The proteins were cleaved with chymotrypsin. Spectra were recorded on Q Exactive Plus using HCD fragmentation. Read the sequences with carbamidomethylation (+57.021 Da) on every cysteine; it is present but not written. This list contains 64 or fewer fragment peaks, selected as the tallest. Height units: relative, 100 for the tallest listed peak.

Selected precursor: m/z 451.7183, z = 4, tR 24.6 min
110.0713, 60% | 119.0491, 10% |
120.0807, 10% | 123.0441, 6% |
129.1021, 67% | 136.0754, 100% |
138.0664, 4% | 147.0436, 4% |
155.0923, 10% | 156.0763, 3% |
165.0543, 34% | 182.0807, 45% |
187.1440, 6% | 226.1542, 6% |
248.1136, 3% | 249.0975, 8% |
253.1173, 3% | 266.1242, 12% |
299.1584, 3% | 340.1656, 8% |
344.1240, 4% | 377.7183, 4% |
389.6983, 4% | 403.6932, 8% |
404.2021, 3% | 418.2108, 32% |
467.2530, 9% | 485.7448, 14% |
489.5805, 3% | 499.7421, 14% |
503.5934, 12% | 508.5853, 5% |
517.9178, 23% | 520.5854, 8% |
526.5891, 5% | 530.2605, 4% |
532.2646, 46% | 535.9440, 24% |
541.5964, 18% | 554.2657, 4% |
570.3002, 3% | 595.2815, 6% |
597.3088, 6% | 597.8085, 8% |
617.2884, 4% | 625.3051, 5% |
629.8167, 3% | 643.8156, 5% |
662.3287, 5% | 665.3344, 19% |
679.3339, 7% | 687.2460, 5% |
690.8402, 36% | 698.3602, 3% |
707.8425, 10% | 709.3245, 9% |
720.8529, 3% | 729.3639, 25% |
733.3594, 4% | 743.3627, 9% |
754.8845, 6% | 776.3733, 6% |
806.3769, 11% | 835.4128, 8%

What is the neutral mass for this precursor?
It comes to 1802.844 Da, via (m/z − 1.00728) × 4.

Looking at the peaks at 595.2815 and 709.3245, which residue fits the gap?
The interval measures 114.0430 and matches asparagine (N), residue mass 114.0429.

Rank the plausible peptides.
{"HQAARDVGYPNREGAY": "secure, 99%"}

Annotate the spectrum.
  110.0713 imm(H)
  136.0754 imm(Y)
  182.0807 y1+
  248.1136 b2-H2O+
  249.0975 b2-NH3+
  253.1173 y2+
  266.1242 b2+
  340.1656 b6++
  389.6983 b7++
  403.6932 y7++
  418.2108 b8++
  499.7421 b9++
  517.9178 b14+++
  541.5964 b15+++
  554.2657 y10-H2O++
  595.2815 y5+
  625.3051 int(PNREGA)
  709.3245 y6+
  776.3733 b14++
  806.3769 y7+
  835.4128 b8+

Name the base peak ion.
The annotation at m/z 136.0754 is imm(Y), which stands for the immonium ion of tyrosine.

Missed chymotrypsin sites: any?
No site was missed.

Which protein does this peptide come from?
IQ motif and SEC7 domain-containing protein 2 (IQSEC2, Q5JU85), residues 108 to 123.

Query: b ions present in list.
b2, b6, b7, b8, b9, b14 and b15.